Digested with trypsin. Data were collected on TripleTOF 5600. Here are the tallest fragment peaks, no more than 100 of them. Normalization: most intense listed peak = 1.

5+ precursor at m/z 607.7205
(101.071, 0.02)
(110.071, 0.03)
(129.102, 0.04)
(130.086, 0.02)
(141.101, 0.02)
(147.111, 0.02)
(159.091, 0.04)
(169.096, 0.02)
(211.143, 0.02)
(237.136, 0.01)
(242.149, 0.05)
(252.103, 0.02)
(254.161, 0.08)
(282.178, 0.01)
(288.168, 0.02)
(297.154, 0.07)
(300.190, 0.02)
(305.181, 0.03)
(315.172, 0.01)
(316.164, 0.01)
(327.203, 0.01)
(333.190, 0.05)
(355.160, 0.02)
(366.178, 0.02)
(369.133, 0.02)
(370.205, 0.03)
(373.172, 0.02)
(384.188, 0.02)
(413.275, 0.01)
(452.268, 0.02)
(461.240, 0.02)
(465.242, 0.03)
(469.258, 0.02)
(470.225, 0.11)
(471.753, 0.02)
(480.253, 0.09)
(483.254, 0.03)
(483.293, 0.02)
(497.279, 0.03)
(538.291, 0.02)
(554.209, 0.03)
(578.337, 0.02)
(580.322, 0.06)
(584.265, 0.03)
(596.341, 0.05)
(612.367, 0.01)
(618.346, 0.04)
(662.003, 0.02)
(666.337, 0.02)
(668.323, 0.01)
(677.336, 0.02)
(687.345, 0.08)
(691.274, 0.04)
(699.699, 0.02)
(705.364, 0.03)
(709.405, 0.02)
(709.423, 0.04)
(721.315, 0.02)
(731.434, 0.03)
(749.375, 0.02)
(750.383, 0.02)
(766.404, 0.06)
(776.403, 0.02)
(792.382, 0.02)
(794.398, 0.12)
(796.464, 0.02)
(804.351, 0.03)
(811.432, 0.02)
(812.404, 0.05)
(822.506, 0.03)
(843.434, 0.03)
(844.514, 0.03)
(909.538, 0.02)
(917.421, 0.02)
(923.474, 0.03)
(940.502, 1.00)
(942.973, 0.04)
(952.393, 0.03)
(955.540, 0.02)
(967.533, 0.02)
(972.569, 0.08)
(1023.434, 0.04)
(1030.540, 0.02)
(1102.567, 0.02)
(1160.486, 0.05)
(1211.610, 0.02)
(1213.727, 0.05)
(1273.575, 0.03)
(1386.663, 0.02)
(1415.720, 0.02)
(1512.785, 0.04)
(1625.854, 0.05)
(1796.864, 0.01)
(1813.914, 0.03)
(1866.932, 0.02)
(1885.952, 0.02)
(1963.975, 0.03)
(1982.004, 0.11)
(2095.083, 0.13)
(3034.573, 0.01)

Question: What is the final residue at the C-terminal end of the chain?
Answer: It is lysine (K).

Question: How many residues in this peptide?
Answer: The peptide has 27 residues.

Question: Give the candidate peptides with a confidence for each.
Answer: IPAQSVILLHAC[+57.0215]AHNPTGVDPRPEQWK (99%)

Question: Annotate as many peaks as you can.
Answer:
mz,ion
101.071,imm Q
110.071,imm H
129.102,y(1)-H2O
130.086,y(1)-NH3
141.101,internal PA-CO
147.111,y(1)
159.091,imm W
169.096,internal PA
211.143,b(2)
254.161,internal PR
282.178,b(3)
297.154,internal PAQ
300.190,internal SVI
316.164,y(2)-NH3
333.190,y(2)
355.160,internal PEQ
369.133,internal HAC[+57.0215]
373.172,internal TGVD
384.188,internal PAQS
413.275,internal SVIL
470.225,internal PTGVD
480.253,b(5)-NH3
483.254,internal PAQSV
497.279,b(5)
578.337,b(6)-H2O
596.341,b(6)
687.345,y(5)
705.364,y(12)(2+)
709.423,b(7)
794.398,internal PRPEQW
822.506,b(8)
843.434,y(6)
923.474,y(7)-NH3
940.502,y(7)
1211.610,y(10)
1625.854,b(15)
2095.083,b(20)
3034.573,parent